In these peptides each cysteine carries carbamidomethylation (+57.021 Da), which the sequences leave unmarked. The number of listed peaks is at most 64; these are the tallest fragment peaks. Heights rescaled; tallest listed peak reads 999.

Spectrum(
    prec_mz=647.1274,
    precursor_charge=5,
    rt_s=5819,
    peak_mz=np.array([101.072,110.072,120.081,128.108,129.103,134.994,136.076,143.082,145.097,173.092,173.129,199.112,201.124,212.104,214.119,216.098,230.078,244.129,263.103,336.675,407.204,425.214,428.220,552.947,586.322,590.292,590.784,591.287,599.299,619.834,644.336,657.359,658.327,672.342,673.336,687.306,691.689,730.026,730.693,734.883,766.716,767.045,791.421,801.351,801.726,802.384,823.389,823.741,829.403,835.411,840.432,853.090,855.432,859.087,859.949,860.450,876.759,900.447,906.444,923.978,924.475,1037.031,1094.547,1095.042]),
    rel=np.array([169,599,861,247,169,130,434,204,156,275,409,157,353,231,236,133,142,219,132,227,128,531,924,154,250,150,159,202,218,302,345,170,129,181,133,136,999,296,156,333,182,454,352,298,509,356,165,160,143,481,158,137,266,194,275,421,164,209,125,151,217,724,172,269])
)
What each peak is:
691.689,y18³⁺
1037.031,y18²⁺
110.072,imm H
801.726,y21³⁺
835.411,y22³⁺
860.450,y15²⁺ M+1
173.129,a2
201.124,b2
791.421,y14²⁺
734.883,y13²⁺
619.834,y11²⁺
730.026,y19³⁺
859.949,y15²⁺
173.092,TA internal
1095.042,y19²⁺ M+1
586.322,b7
214.119,AAA internal
336.675,y6²⁺
244.129,TAA internal
924.475,y16²⁺ M+1
143.082,AA internal
859.087,y23³⁺
672.342,y6
1094.547,y19²⁺
657.359,b8
101.072,imm Q
840.432,y8
145.097,TA-CO internal
923.978,y16²⁺
216.098,SQ internal
906.444,y25³⁺
Call: VTTAAAAAATSQDPEQHLTELREPAPGTNQR (firm, 99%)
Elemental formula: C134H219N43O50
Precursor mass error: +2.8 ppm
Share of listed intensity explained: 53%
Cleavages seen: 15 of 30
From protein: COP9 signalosome complex subunit 7a (COPS7A, Q9UBW8)
Location: 222-252
Species: Homo sapiens
Order not fixed by the main ion series: V1-T2, T3-A6, S11-Q12, P14-E15, T19-E20, L21-E23, P24-A25, P26-R31

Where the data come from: organism=Homo sapiens. Sample conditions: material: cultured cells; method: SILAC triplex (light, medium, heavy), Q Exactive HCD DDA; mixed cell types: embryonic stem cells, embryonic stem cell-derived MSC, bone marrow-derived MSC; extract: cytosolic protein fraction; fraction: 3. Proteolysis: trypsin. Dissociation method: HCD.